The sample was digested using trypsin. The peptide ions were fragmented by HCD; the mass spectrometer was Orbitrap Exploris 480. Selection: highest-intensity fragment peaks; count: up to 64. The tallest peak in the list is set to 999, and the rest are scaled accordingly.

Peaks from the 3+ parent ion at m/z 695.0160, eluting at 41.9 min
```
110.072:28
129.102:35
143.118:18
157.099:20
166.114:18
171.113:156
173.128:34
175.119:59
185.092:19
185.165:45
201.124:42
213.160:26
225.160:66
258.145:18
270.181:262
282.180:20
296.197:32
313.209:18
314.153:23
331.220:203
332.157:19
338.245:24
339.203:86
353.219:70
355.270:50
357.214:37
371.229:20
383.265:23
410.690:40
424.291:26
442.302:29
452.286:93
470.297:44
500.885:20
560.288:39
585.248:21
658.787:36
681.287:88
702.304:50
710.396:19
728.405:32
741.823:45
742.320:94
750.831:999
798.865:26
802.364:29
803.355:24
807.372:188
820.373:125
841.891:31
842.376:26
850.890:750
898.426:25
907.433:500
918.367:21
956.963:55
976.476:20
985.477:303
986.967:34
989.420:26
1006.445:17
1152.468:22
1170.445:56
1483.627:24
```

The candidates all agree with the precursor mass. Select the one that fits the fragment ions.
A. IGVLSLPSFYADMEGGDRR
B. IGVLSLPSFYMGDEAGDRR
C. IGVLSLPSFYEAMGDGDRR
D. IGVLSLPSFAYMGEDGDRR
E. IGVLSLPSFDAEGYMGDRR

Select A (IGVLSLPSFYADMEGGDRR). The b and y ion matches total 20 for A, 17 for B, 17 for C, 16 for D and 16 for E.

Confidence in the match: near certain
Fragment ions: 143.118 -> a2+; 166.114 -> y2++; 171.113 -> b2+; 173.128 -> int(LS-CO); 175.119 -> y1+; 185.092 -> int(PS); 185.165 -> int(VL-CO); 201.124 -> int(LS); 213.160 -> int(VL); 270.181 -> b3+; 313.209 -> y2-H2O+; 331.220 -> y2+; 355.270 -> a4+; 357.214 -> int(GVLS); 383.265 -> b4+; 410.690 -> y7++; 442.302 -> a5+; 452.286 -> b5-H2O+; 470.297 -> b5+; 560.288 -> y5+; 585.248 -> y10++; 658.787 -> y11++; 681.287 -> int(PSFYAD); 702.304 -> y12++; 741.823 -> y13-H2O++; 742.320 -> y13-NH3++; 750.831 -> y13++; 798.865 -> y14-NH3++; 802.364 -> y7-H2O+; 807.372 -> y14++; 820.373 -> y7+; 841.891 -> y15-H2O++; 842.376 -> y15-NH3++; 850.890 -> y15++; 898.426 -> y16-H2O++; 907.433 -> y16++; 918.367 -> y8-NH3+; 956.963 -> y17++; 976.476 -> y18-H2O++; 985.477 -> y18++; 989.420 -> y9-NH3+; 1006.445 -> y9+; 1152.468 -> y10-NH3+; 1483.627 -> y13-NH3+